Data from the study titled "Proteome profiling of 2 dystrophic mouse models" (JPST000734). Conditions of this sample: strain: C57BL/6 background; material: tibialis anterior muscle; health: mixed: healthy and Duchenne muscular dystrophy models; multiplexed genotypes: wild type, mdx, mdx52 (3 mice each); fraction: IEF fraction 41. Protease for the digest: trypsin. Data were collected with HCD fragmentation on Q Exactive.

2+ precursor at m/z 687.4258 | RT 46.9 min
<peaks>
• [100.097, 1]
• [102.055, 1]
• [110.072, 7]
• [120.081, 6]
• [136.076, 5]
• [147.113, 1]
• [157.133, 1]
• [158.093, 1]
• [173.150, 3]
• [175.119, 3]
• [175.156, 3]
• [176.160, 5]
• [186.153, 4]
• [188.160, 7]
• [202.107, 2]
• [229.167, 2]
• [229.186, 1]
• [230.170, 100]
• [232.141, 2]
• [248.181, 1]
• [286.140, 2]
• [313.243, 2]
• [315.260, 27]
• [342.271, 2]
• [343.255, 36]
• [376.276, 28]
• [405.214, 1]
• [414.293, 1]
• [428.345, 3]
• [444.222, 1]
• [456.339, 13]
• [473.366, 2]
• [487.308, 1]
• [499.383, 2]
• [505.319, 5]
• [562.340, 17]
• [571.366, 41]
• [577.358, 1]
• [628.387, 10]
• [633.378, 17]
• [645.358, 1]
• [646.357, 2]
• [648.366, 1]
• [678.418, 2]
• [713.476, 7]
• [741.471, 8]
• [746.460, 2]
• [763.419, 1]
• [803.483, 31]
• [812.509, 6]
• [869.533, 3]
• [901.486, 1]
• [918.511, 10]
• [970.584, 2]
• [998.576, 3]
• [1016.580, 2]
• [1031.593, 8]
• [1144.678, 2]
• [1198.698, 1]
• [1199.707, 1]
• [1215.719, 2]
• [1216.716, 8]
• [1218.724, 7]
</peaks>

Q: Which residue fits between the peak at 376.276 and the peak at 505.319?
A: The spacing comes out at 129.043. That corresponds to glutamate (E), residue mass 129.043.

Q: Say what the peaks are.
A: 376.276 -> y(1), 505.319 -> y(2), 562.340 -> y(3), 633.378 -> y(4), 746.460 -> y(5), 803.483 -> y(6), 918.511 -> y(7), 1031.593 -> y(8), 343.255 -> b(1), 456.339 -> b(2), 571.366 -> b(3), 628.387 -> b(4), 741.471 -> b(5), 812.509 -> b(6), 869.533 -> b(7), 998.576 -> b(8), 487.308 -> y(2)-H2O, 901.486 -> y(7)-NH3, 315.260 -> a(1), 428.345 -> a(2), 713.476 -> a(5), 970.584 -> a(8), 678.418 -> parent-H2O(2+), 286.140 -> internal IDG, 102.055 -> Imm-E, 230.170 -> whole tag

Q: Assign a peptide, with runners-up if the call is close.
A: (tmt)-IIDGLAGEK(tmt)
Chance of being right: 99%
Alternative assignments: none found

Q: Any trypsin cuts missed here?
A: The peptide contains none.